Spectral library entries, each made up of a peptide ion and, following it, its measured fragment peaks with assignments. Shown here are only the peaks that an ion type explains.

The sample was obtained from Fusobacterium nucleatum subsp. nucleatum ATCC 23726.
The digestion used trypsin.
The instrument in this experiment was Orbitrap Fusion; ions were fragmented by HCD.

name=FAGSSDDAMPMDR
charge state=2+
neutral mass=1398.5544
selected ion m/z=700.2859
(158.093 9)[y1-17] (175.119 83)[y1] (191.118 62)[a2] (219.113 49)[b2] (276.135 14)[b3] (501.214 26)[y4-17] (518.240 100)[y4] (649.281 32)[y5] (720.318 62)[y6] (835.346 36)[y7]
(950.372 22)[y8] (1037.404 32)[y9] (1124.437 16)[y10] (1163.440 5)[y11-18] (1181.457 51)[y11] (1252.493 9)[y12]
$$$$
Chance of being right: 99%

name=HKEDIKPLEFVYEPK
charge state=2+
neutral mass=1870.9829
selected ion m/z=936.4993
(183.150 9)[int PL-28] (211.145 10)[int PL] (219.150 4)[int FV-28] (226.155 21)[y2-18] (227.103 6)[int EP] (227.139 3)[y2-17] (240.135 3)[int KE-18] (244.166 100)[y2] (245.077 4)[int ED] (247.144 3)[int FV]
(248.151 20)[b2-18] (258.145 7)[int KE] (263.140 3)[int VY] (266.162 41)[b2] (277.119 4)[int EF] (293.114 5)[int YE] (340.188 20)[int PLE] (355.198 33)[y3-18] (358.162 4)[int EDI] (373.173 7)[int KED]
(373.209 6)[y3] (376.186 5)[int EFV] (377.194 18)[b3-18] (395.205 9)[b3] (468.283 3)[int KPLE] (486.257 8)[int KEDI] (487.256 22)[int PLEF] (492.221 4)[b4-18] (510.231 30)[b4] (536.273 15)[y4]
(539.251 3)[int EFVY] (545.798 3)[b9^2] (586.325 16)[int PLEFV] (595.321 13)[a5] (605.305 6)[b5-18] (619.334 10)[b10^2] (623.316 36)[b5] (635.341 5)[y5] (668.867 6)[b11^2] (733.397 3)[b6-18]
(749.387 9)[int PLEFVY] (751.410 20)[b6] (782.408 9)[y6] (814.921 4)[b13^2] (867.971 5)[y14^2] (911.454 4)[y7] (961.539 3)[b8] (1006.523 13)[y8-18] (1072.578 3)[b9-18] (1090.588 8)[b9]
(1121.586 34)[y9] (1237.654 7)[b10] (1249.681 13)[y10] (1336.722 9)[b11] (1362.760 9)[y11] (1477.793 5)[y12] (1499.789 6)[b12] (1588.825 3)[y13-18] (1600.827 3)[a13] (1606.833 13)[y13]
(1611.821 3)[b13-17] (1628.828 16)[b13]
$$$$
Chance of being right: 99%

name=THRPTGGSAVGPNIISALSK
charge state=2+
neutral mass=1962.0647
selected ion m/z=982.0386
(159.077 4)[int TG] (171.113 4)[int AV] (201.124 8)[int IS] (212.103 10)[int PN] (216.135 10)[y2-18] (234.145 42)[y2] (239.114 13)[b2] (254.151 6)[int VGP] (269.125 14)[int GPN] (272.161 8)[int ISA]
(325.188 9)[int PNI] (329.219 5)[y3-18] (347.230 28)[y3] (382.209 6)[int GPNI] (395.216 32)[b3] (418.267 24)[y4] (482.753 10)[b10^2] (487.288 4)[y5-18] (505.299 48)[y5] (511.263 14)[b11^2]
(559.790 6)[b12^2] (607.808 5)[b13-18^2] (616.811 92)[b13^2] (618.383 15)[y6] (632.323 9)[b6-18] (650.344 4)[b6] (664.349 4)[b14-18^2] (664.843 6)[b14-17^2] (673.353 100)[b14^2] (729.897 25)[b15^2]
(731.468 5)[y7] (764.406 33)[b16-18^2] (773.412 22)[b16^2] (794.394 5)[b8] (799.924 19)[b17-18^2] (808.930 19)[b17^2] (837.434 9)[a9] (865.432 22)[b9] (908.992 5)[b19^2] (936.503 26)[a10]
(942.561 6)[y9] (947.468 4)[b10-17] (964.497 79)[b10] (973.034 8)[parent-18^2] (973.535 11)[parent-17^2] (999.585 11)[y10] (1021.519 45)[b11] (1232.615 24)[b13] (1317.704 25)[a14] (1328.672 4)[b14-17]
(1345.694 20)[b14] (1430.789 26)[a15] (1458.780 20)[b15] (1517.825 7)[a16] (1527.810 6)[b16-18] (1545.810 7)[b16] (1568.865 7)[y17] (1588.858 12)[a17] (1616.847 9)[b17]
$$$$
Chance of being right: 99%

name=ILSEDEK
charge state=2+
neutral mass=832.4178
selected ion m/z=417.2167
(88.039 7)[imm(D)] (102.055 19)[imm(E)] (129.102 79)[y1-18] (130.086 33)[y1-17] (147.113 63)[y1] (173.129 9)[int LS-28] (183.113 9)[int LS-18] (189.087 45)[int SE-28] (199.072 18)[int SE-18] (199.181 100)[a2]
(201.124 18)[int LS] (217.082 52)[int SE] (227.067 10)[int ED-18] (227.176 15)[b2] (245.077 33)[int ED] (258.145 100)[y2-18] (276.156 77)[y2] (314.099 9)[int SED-18] (332.110 60)[int SED] (356.109 4)[int EDE-18]
(373.173 8)[y3-18] (374.120 4)[int EDE] (391.183 49)[y3] (445.194 9)[int LSED] (461.152 12)[int SEDE] (502.216 8)[y4-18] (520.225 11)[y4] (589.249 8)[y5-18] (607.258 81)[y5] (702.333 8)[y6-18]
(720.342 36)[y6]
$$$$
Chance of being right: 99%